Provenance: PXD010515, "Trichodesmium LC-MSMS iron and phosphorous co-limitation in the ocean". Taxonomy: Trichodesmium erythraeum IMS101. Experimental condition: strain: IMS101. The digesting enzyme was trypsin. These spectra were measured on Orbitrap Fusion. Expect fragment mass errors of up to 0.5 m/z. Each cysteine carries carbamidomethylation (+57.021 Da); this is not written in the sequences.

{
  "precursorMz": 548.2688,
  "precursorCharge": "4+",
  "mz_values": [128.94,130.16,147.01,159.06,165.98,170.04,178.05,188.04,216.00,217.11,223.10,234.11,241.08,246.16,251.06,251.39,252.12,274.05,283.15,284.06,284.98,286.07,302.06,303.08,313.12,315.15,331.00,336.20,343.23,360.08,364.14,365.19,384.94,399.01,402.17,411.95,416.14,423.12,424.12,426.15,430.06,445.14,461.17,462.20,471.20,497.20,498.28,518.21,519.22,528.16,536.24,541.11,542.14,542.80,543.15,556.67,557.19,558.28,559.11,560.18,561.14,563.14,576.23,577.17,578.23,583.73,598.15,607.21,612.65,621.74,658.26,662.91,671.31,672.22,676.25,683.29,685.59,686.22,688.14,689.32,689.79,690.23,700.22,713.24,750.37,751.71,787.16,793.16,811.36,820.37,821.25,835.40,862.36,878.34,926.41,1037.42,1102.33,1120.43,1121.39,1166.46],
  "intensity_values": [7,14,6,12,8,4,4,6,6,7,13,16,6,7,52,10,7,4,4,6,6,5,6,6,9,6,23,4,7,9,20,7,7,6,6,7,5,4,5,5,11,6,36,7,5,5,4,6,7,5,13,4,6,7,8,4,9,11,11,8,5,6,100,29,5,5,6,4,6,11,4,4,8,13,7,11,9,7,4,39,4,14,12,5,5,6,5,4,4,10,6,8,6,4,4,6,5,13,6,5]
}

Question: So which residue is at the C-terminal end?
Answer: Lysine [K].

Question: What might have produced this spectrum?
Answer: LHIGDFKDWEEMIDTNVK (prob. 99%)

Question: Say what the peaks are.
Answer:
| m/z | ion |
|---|---|
| 147.01 | y1 |
| 159.06 | immonium W |
| 223.10 | a2 |
| 234.11 | b2-NH3 |
| 246.16 | y2 |
| 251.06 | b2 |
| 336.20 | a3 |
| 360.08 | y3 |
| 364.14 | b3 |
| 365.19 | b3 iso1 |
| 461.17 | y4 |
| 462.20 | y4 iso1 |
| 518.21 | b5-H2O |
| 536.24 | b5 |
| 557.19 | b9^2+ |
| 558.28 | y5-H2O |
| 576.23 | y5 |
| 577.17 | y5 iso1 |
| 621.74 | b10^2+ |
| 671.31 | y6-H2O |
| 672.22 | y6-NH3 |
| 683.29 | b6 |
| 685.59 | b11^2+ |
| 689.32 | y6 |
| 811.36 | b7 |
| 820.37 | y7 |
| 821.25 | y7 iso1 |
| 926.41 | b8 |

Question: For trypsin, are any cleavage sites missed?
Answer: 1, C-terminal to K7.

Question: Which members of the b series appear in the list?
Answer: b2, b3, b5, b6, b7, b8, b9, b10 and b11.

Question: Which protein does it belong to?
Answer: Short-chain dehydrogenase/reductase SDR (Tery_0205, Q119Y0), residues 101 to 118.